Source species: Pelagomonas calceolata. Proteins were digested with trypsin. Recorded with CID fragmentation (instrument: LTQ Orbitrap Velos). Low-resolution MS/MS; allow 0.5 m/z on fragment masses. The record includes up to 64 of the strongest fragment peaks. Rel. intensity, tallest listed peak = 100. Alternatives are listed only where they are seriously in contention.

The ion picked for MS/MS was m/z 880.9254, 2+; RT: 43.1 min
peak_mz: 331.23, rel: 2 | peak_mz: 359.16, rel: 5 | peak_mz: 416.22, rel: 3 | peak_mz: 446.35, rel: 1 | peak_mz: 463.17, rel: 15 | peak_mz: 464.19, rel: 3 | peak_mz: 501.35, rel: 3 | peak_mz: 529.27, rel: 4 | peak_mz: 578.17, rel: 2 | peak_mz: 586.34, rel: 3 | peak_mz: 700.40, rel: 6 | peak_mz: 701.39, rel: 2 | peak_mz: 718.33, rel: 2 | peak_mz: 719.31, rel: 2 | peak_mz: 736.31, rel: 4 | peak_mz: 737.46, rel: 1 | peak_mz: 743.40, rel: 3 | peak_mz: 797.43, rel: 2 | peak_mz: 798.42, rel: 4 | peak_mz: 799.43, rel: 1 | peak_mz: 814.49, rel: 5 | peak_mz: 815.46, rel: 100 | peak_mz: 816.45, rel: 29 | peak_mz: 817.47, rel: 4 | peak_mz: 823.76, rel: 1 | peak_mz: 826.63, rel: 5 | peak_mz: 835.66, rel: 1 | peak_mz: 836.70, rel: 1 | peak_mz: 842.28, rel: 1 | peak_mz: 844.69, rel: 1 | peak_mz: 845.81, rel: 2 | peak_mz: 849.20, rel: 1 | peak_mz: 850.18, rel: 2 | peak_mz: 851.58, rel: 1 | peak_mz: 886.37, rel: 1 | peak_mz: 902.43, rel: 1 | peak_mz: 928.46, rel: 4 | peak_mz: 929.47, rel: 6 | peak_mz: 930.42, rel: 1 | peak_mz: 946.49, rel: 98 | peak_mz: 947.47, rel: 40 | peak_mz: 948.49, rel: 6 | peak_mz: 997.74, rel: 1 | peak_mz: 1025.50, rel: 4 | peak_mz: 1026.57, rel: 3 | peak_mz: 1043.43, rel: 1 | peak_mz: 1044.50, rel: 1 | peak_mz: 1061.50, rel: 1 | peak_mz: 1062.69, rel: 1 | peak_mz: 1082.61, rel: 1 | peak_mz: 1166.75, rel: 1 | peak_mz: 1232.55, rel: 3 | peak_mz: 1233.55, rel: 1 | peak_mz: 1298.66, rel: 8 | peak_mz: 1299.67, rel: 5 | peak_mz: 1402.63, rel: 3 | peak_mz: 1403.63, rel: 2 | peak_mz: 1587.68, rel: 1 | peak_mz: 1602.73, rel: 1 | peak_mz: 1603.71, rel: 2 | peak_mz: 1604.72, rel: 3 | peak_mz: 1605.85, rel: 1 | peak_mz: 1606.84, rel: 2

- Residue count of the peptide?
  14 residues in total.

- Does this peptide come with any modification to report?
  Modified: yes (a TMT 6/10/11-plex tag on the N-terminus and carbamidomethylation on C12).

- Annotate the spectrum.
  a1+ 331.23; b1+ 359.16; b2+ 416.22; y3+ 463.17; y3+ isotope 464.19; a3+ 501.35; b3+ 529.27; b4+ 586.34; b5+ 700.40; b5+ isotope 701.39; y6+ 736.31; y6+ isotope 737.46; b6-H2O+ 797.43; b6-NH3+ 798.42; b6-NH3+ isotope 799.43; b6+ 815.46; b6+ isotope 816.45; y8-H2O+ 928.46; y8-NH3+ 929.47; y8-NH3+ isotope 930.42; y8+ 946.49; y8+ isotope 947.47; b8+ 1025.50; b8+ isotope 1026.57; b9+ 1082.61; y11+ 1232.55; y11+ isotope 1233.55; b11+ 1298.66; b11+ isotope 1299.67; y13+ 1402.63; y13+ isotope 1403.63

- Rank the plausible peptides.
    [TMT6plex]-EGLGNDPLGTDC[Carbamidomethyl]QR	0.99

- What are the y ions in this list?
  y3, y6, y8, y11 and y13.

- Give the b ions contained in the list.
  b1, b2, b3, b4, b5, b6, b8, b9 and b11.

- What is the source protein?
  Calmodulin (PECAL_4P27440, A0A8J2SQT3), residues 10195 to 10208.

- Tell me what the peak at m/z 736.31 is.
  m/z 736.31 is due to y6+, that is, the last 6 residues (GTDCQR), charge 1+.